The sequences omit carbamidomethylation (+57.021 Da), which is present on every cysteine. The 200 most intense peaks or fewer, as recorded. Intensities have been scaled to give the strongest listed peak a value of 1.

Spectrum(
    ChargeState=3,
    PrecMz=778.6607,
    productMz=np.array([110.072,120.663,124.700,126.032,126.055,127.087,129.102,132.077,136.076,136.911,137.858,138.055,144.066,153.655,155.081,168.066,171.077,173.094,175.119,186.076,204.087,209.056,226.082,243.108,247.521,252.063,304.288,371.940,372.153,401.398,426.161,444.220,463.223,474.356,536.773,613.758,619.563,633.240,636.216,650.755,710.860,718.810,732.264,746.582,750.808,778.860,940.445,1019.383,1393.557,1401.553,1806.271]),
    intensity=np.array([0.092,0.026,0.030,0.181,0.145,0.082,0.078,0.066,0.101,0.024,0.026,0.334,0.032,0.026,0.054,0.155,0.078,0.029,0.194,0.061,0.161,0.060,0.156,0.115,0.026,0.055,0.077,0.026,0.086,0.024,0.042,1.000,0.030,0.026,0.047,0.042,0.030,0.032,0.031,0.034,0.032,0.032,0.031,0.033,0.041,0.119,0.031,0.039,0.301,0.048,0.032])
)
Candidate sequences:
#1 NQEALYDVTSGHNEGCDPGDR (90%)
Monoisotopic mass: 2332.9615 Da
Matched intensity: 45%
Protein's organism: Exaiptasia diaphana
Measured neutral mass: 2332.960 Da
Order taken from the database: N1-Q2, A4-D7, S10-H12, N13-D17, P18-D20
Labelled peaks:
mz,ion
110.072,imm H
127.087,int(PG-CO)
136.076,imm Y
155.081,int(PG)
175.119,y1
226.082,b2-NH3
243.108,b2
372.153,b3
426.161,b4-NH3
444.220,y4
650.755,y12^2+
750.808,y14^2+
1019.383,y9
1401.553,y13

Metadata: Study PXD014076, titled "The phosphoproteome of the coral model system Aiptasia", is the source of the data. Taxonomy: Exaiptasia diaphana. Recorded for this sample: material: whole anemones; extract: TiO2 phosphopeptide enrichment after high pH fractionation. The digesting enzyme was trypsin. Note that fragments of known charge are reported as if singly charged.